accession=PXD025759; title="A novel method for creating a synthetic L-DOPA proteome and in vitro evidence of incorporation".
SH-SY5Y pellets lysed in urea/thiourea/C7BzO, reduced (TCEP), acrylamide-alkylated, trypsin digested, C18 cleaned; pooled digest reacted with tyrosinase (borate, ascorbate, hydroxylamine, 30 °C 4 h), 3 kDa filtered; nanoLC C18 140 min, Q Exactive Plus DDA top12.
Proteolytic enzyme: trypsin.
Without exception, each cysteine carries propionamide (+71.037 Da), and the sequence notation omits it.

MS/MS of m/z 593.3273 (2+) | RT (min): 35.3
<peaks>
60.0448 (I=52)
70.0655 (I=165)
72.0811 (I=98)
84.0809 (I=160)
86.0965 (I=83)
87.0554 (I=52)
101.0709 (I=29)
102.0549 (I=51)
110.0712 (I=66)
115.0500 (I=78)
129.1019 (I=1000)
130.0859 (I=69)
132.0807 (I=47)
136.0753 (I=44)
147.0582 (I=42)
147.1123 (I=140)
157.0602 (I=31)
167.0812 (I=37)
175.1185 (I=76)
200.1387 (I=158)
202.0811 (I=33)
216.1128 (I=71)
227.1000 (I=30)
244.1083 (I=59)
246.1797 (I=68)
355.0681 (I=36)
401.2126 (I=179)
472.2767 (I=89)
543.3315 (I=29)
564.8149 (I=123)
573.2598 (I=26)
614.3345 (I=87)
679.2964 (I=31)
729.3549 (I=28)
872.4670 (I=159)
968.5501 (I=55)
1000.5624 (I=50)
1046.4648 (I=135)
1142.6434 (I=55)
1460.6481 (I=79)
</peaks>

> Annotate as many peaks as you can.
imm(P) 70.07, imm(V) 72.08, imm(K-NH3) 84.08, a1 87.06, imm(E) 102.05, b1 115.05, y1-H2O 129.10, y1-NH3 130.09, y1 147.11, y2 246.18, y4 472.28, y8 872.47, y9 1000.56

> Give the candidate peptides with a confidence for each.
(+43.01)-AAKPTTTPEVK (85%); else something unlisted (15%)

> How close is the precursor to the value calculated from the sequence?
The expected m/z is 593.3273, making the error 0.0 ppm.

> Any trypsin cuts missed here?
No site was missed.